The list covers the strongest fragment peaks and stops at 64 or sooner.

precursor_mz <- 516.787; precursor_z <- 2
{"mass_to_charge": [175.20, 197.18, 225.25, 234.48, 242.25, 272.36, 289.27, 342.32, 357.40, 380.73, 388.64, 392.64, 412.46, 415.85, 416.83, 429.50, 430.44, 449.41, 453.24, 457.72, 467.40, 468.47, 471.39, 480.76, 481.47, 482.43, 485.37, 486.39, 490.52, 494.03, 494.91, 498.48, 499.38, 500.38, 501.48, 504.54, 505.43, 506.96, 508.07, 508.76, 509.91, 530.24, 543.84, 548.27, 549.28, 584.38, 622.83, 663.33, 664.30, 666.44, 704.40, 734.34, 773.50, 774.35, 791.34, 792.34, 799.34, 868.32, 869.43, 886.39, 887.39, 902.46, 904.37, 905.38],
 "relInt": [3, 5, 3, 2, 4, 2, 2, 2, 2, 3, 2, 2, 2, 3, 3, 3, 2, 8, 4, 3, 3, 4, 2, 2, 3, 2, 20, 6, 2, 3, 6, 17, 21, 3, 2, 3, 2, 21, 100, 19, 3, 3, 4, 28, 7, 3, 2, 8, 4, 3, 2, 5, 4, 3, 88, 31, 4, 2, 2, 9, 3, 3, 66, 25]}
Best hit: KIGADVGGTSK (99%)
Mods: none | Elemental formula: C43H77N13O16 | Explained intensity: 71% | Cleavages seen: 8 of 10 | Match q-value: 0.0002 | Species: Bemisia tabaci | Neutral mass: 1031.559 Da | Order not shown by the fragments: G7-T9
Assigned peaks:
| m/z | ion |
|---|---|
| 242.25 | b2 |
| 342.32 | a4 |
| 485.37 | b5 |
| 486.39 | b5 iso1 |
| 508.07 | parent-H2O²⁺ |
| 508.76 | parent-NH3²⁺ |
| 530.24 | y6-H2O |
| 548.27 | y6 |
| 549.28 | y6 iso1 |
| 584.38 | b6 |
| 663.33 | y7 |
| 664.30 | y7 iso1 |
| 734.34 | y8 |
| 791.34 | y9 |
| 792.34 | y9 iso1 |
| 799.34 | b9 |
| 869.43 | b10-NH3 |
| 886.39 | b10 |
| 904.37 | y10 |
| 905.38 | y10 iso1 |

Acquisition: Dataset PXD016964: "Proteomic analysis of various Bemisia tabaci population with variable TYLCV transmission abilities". The sample was obtained from Bemisia tabaci. Experimental condition: material: whole adult insects; medium: cotton seedlings. Cleavage enzyme: trypsin. Mass spectrometer used: LTQ Orbitrap Velos. The fragment scans are low resolution (about ±0.5 m/z).